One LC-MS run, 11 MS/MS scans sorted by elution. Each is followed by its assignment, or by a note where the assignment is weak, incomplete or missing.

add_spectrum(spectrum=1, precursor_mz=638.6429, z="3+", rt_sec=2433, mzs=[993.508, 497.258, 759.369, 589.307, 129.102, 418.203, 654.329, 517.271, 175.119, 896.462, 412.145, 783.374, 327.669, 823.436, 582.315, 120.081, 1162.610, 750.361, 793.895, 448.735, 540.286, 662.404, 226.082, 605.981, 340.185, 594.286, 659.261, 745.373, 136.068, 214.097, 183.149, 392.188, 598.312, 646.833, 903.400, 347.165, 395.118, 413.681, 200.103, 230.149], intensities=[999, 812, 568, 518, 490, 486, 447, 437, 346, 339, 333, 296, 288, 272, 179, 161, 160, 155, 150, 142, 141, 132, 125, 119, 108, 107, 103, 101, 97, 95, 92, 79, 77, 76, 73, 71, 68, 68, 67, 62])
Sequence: KTPS[+79.9663]QEGLPLEHVAGDR (confident, 99%)
Bond coverage: 11 of 16
Precursor neutral mass: 1912.907 Da
Peak annotations:
y1+	175.119
b2+	230.149
y6++	327.669
internal PLE	340.185
y3+	347.165
y7++	392.188
y4+	418.203
y8++	448.735
y9++	497.258
y5+	517.271
y11++	582.315
parent-H3PO4+++	605.981
y12++	646.833
y6+	654.329
y14-H3PO4++	745.373
y7+	783.374
y15-H3PO4++	793.895
b8-H3PO4+	823.436
y8+	896.462
b8-H2O+	903.400
y9+	993.508
b11-H3PO4+	1162.610

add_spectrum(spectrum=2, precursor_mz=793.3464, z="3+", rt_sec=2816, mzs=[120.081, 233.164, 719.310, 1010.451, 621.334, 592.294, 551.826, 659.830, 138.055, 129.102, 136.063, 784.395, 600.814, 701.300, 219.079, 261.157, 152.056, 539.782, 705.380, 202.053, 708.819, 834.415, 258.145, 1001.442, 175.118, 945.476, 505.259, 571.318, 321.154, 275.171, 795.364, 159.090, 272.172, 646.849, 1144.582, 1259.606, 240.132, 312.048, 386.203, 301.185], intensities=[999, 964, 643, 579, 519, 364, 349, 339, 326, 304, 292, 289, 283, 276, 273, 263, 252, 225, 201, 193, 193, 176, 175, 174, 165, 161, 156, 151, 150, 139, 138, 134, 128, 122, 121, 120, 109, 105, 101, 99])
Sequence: FLGSDEEDKDS[+79.9663]LQELSTEQK (fairly confident, 90%)
Bond coverage: 6 of 19
Precursor neutral mass: 2377.017 Da
Peak annotations:
imm F	120.081
y1-H2O+	129.102
a2+	233.164
y2-NH3+	258.145
b2+	261.157
y2+	275.171
y3-H2O+	386.203
y4+	505.259
y5+	592.294
y6+	705.380
y7+	834.415
y18-H3PO4++	1010.451
y10-H3PO4+	1144.582
y11-H3PO4+	1259.606

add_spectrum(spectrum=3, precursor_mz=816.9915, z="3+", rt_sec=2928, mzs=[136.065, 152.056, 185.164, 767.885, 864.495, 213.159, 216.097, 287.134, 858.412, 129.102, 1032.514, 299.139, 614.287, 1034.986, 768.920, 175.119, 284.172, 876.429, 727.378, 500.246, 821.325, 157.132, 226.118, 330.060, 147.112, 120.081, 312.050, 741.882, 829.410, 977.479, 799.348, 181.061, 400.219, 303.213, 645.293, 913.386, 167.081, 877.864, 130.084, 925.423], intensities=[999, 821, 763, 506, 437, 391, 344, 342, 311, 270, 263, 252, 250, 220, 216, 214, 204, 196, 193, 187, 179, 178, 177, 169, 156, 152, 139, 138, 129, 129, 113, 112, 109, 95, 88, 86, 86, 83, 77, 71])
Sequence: VLSQALNGDS[+79.9663]DS[+79.9663]EDMLNSEHK (tentative, 50%) / VLS[+79.9663]QALNGDSDS[+79.9663]EDMLNSEHK (doubtful, 25%) / VLS[+79.9663]QALNGDS[+79.9663]DSEDMLNSEHK (doubtful, 15%)
Precursor neutral mass: 2447.953 Da
Peak annotations, assuming the first:
y1-H2O+	129.102
y1-NH3+	130.084
y1+	147.112
a2+	185.164
b2+	213.159
y2+	284.172
internal SQA	287.134
internal LSQA	400.219
y4+	500.246
y5+	614.287
y6+	727.378
y7+	858.412

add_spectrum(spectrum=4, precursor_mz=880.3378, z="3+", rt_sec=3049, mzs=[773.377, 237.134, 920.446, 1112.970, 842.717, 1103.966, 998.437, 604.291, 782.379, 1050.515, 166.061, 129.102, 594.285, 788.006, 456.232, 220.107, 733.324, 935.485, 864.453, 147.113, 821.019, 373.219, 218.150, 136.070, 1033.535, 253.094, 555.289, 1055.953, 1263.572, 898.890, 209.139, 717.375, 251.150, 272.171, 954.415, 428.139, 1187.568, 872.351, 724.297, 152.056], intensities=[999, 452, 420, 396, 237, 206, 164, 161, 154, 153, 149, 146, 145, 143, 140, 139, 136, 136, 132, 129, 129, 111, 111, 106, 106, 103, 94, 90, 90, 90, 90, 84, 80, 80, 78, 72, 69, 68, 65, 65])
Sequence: VHNDAQS[+79.9663]FDY[+79.9663]DHDAFLGAEEAK (fairly confident, 90%)
Bond coverage: 9 of 21
Precursor neutral mass: 2637.992 Da
Peak annotations:
y1-H2O+	129.102
y1+	147.113
a2+	209.139
y2+	218.150
b2+	237.134
y11++	594.285
y6+	604.291
y7+	717.375
y8+	864.453
y9+	935.485
y10+	1050.515
y11+	1187.568

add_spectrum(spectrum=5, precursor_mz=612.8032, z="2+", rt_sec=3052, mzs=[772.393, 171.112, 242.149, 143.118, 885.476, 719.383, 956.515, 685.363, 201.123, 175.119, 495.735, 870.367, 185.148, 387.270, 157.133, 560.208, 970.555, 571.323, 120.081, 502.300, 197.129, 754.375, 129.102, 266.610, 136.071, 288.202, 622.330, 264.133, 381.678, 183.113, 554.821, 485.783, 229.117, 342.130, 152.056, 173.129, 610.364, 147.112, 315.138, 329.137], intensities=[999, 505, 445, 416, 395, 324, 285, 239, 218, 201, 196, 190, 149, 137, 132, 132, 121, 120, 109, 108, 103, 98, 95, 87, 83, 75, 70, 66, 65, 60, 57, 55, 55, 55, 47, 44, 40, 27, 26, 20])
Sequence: GLALSNS[+79.9663]DVIR (confident, 98%)
Bond coverage: 7 of 10
Precursor neutral mass: 1223.592 Da
Peak annotations:
a2+	143.118
b2+	171.112
internal LS-CO	173.129
y1+	175.119
internal LS-H2O	183.113
internal LS	201.123
b3+	242.149
y2+	288.202
y3+	387.270
y4+	502.300
y5-H3PO4+	571.323
y6-H3PO4+	685.363
y7-H3PO4+	772.393
y7+	870.367
y8-H3PO4+	885.476
y9-H3PO4+	956.515

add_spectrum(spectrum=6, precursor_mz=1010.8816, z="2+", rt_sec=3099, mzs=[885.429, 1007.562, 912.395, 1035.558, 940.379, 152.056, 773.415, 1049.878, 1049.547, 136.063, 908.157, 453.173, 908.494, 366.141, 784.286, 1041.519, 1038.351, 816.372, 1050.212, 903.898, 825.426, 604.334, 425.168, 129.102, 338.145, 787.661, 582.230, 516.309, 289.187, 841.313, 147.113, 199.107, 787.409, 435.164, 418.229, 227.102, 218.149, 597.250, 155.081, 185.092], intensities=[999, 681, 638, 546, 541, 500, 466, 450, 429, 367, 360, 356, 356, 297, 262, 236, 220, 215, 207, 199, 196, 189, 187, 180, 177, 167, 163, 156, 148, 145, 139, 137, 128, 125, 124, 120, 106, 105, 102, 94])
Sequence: [+42.0106]-ADHSFS[+79.9663]DGVPS[+79.9663]DSVEAAK (fairly confident, 90%) / [+42.0106]-ADHS[+79.9663]FSDGVPS[+79.9663]DSVEAAK (doubtful, 5%)
Bond coverage: 8 of 17
Precursor neutral mass: 2019.749 Da
Peak annotations, assuming the first:
y1-H2O+	129.102
y1+	147.113
y2+	218.149
y3+	289.187
a3+	338.145
b3+	366.141
y4+	418.229
b4-H2O+	435.164
b4+	453.173
b5-H2O+	582.230
y6+	604.334
b7-H3PO4+	784.286
b8-H3PO4+	841.313
y9-H3PO4+	885.429
b9-H3PO4+	940.379
b9+	1038.351
y11-H3PO4+	1041.519

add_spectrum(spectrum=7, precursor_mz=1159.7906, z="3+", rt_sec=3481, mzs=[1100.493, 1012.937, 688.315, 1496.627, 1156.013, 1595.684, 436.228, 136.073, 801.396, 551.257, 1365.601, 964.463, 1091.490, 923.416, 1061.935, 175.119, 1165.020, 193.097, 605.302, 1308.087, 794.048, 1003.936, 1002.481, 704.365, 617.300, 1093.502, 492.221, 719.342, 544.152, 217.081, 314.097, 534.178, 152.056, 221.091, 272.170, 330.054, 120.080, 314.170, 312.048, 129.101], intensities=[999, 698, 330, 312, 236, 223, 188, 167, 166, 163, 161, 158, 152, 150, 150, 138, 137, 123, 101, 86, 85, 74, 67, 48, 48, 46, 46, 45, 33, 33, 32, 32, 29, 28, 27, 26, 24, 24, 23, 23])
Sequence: GYDS[+79.9663]EDDTWEPEQHLVNC[+57.0215]EEYIHDFNR (leaning, 80%) / GYDSEDDT[+79.9663]WEPEQHLVNC[+57.0215]EEYIHDFNR (doubtful, 20%)
Precursor neutral mass: 3476.350 Da
Peak annotations, assuming the first:
imm F	120.080
imm Y	136.073
y1+	175.119
a2+	193.097
internal DT	217.081
b2+	221.091
y3+	436.228
internal PEQH	492.221
b5-H3PO4+	534.178
y4+	551.257
internal PEQHL	605.302
y5+	688.315
internal PEQHLV	704.365
y6+	801.396
y14++	923.416
y7+	964.463
y17-H2O++	1091.490
y8+	1093.502
y17++	1100.493
y18-H2O++	1156.013
y18++	1165.020
y11+	1496.627
y12+	1595.684

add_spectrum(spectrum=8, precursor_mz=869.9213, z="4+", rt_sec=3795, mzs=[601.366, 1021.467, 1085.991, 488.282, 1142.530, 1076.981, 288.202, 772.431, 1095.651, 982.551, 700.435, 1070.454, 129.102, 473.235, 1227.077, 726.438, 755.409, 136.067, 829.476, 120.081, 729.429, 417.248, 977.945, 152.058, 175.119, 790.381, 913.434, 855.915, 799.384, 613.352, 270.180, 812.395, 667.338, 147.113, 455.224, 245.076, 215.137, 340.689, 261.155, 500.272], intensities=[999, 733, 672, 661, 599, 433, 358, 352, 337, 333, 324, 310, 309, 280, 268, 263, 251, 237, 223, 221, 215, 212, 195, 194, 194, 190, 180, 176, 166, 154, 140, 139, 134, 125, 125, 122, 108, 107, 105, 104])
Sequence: IKEELIAQGLLESEDRPAEDS[+79.9663]EDEVLAELR (confident, 98%)
Bond coverage: 12 of 29
Precursor neutral mass: 3475.656 Da
Peak annotations:
y1+	175.119
internal ED	245.076
y2+	288.202
y3+	417.248
y4+	488.282
b4+	500.272
y5+	601.366
b5+	613.352
y6+	700.435
b6+	726.438
y7+	829.476
y15-H3PO4++	855.915
y16-H3PO4++	913.434
y17-H3PO4++	977.945
b9+	982.551
y18-H3PO4++	1021.467
y18++	1070.454
y19-H3PO4++	1085.991
y20-H3PO4++	1142.530

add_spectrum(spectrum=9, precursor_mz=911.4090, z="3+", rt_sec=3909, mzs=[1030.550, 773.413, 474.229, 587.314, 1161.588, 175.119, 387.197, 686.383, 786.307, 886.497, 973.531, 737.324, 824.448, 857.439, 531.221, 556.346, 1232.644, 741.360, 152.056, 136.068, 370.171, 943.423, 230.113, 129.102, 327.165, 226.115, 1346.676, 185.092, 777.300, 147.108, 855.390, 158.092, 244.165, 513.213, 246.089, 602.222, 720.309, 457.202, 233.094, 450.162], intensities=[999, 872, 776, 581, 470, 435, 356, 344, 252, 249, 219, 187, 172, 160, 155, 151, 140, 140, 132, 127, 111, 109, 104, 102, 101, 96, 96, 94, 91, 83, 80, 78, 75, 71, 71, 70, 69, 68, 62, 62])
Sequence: MTTQS[+79.9663]PLNQSSMNAMGSLSVLSPDR (leaning, 80%) / MTT[+79.9663]QSPLNQSSMNAMGSLSVLSPDR (doubtful, 15%)
Precursor neutral mass: 2731.205 Da
Peak annotations, assuming the first:
y1-NH3+	158.092
y1+	175.119
internal SP	185.092
internal TQ	230.113
b2+	233.094
internal MN	246.089
y3-NH3+	370.171
y3+	387.197
y4-NH3+	457.202
y4+	474.229
b5-H3PO4+	531.221
y5+	587.314
y6+	686.383
b7-H3PO4+	741.360
y7+	773.413
b8-H3PO4+	855.390
y8+	886.497
y9+	973.531
y10+	1030.550
y11+	1161.588
y13+	1346.676

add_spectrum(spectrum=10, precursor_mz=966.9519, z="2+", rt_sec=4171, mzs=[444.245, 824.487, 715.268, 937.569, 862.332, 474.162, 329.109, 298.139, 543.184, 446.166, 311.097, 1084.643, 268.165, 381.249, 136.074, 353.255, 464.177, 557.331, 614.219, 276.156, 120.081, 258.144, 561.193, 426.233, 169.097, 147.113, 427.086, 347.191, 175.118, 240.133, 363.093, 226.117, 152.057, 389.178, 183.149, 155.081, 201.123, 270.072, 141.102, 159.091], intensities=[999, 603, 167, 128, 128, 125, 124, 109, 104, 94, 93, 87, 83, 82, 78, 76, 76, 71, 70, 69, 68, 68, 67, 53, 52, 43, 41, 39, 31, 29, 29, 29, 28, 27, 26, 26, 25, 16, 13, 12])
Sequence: S[+79.9663]SGDYSATFLPGLIPAEK (tentative, 50%) / SS[+79.9663]GDYSATFLPGLIPAEK (tentative, 45%)
Precursor neutral mass: 1931.889 Da
Peak annotations, assuming the first:
imm F	120.081
imm Y	136.074
internal PA-CO	141.102
y1+	147.113
internal PG	155.081
internal PA	169.097
y2-H2O+	258.144
internal LPG	268.165
y2+	276.156
internal PAE	298.139
b4-H3PO4+	329.109
y3+	347.191
internal LPGL	381.249
y4-H2O+	426.233
b4+	427.086
y4+	444.245
y5+	557.331
y8+	824.487
y9+	937.569
y10+	1084.643

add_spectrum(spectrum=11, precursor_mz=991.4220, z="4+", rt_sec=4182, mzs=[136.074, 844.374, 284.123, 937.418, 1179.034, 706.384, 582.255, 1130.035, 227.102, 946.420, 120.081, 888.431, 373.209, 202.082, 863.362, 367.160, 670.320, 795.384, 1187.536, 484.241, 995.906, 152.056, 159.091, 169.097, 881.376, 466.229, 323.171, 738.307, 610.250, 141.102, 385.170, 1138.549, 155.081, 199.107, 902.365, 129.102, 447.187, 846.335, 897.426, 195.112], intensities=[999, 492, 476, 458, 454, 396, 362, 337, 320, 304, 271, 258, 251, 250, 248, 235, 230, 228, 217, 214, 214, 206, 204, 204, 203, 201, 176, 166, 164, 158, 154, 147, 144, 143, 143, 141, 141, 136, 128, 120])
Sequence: SNFSSGPGFPEYGYPADTVWPAMEQVS[+79.9663]SRPTS[+79.9663]PEK (doubtful, 35%) / SNFSSGPGFPEYGYPADTVWPAMEQVSS[+79.9663]RPTS[+79.9663]PEK (doubtful, 15%)
Precursor neutral mass: 3961.659 Da
Peak annotations, assuming the first:
imm F	120.081
y1-H2O+	129.102
imm Y	136.074
imm W	159.091
b2+	202.082
internal PAD	284.123
y3+	373.209
internal PADT	385.170
internal PEYG	447.187
internal PADTV	484.241
internal PEYGY	610.250
internal PADTVW	670.320
y6+	738.307
b9-H2O+	863.362
b9+	881.376
y15++	902.365
y16-H3PO4++	946.420

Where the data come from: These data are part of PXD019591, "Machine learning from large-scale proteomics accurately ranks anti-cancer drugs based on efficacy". Sample: Homo sapiens. Proteomic and phosphoproteomic profiling of a panel of AML, esophageal and hepatocellular carcinoma cell lines, each grown in three independent cultures, to train a machine learning model that ranks anti-cancer drugs by efficacy. Runs are basal profiles without drug treatment. Experimental condition: material: cancer cell line. Proteins were subjected to digestion with trypsin. Which instrument? Q Exactive Plus.